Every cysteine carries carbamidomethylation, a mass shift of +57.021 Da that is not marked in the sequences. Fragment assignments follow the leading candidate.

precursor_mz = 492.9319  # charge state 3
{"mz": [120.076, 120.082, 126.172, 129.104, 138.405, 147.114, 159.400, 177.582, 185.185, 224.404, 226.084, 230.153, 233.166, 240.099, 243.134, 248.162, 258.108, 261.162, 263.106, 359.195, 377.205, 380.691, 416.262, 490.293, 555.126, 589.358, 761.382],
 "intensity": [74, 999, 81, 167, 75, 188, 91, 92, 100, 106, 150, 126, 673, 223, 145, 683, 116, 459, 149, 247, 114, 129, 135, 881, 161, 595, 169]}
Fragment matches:
ion	m/z
y1 +K	147.114
y2 +T	248.162
y3 +Q[+0.9840]	377.205
y4 +L	490.293
y5 +V	589.358
b2 +FL	261.162
y1-H2O	129.104
y2-H2O	230.153
y3-H2O	359.195
a2	233.166
EQ-H2O internal	240.099
LE internal	243.134
EQ internal	258.108
immonium F	120.082
ID: FLEQQNQVLQ[+0.9840]TK (60%) / FLEQQNQVLETK (35%)
The fragments do not clearly separate these candidates.
Neutral mass: 1475.774 Da

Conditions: Source species: Homo sapiens. Cleaved with trypsin. The data were collected using HCD fragmentation.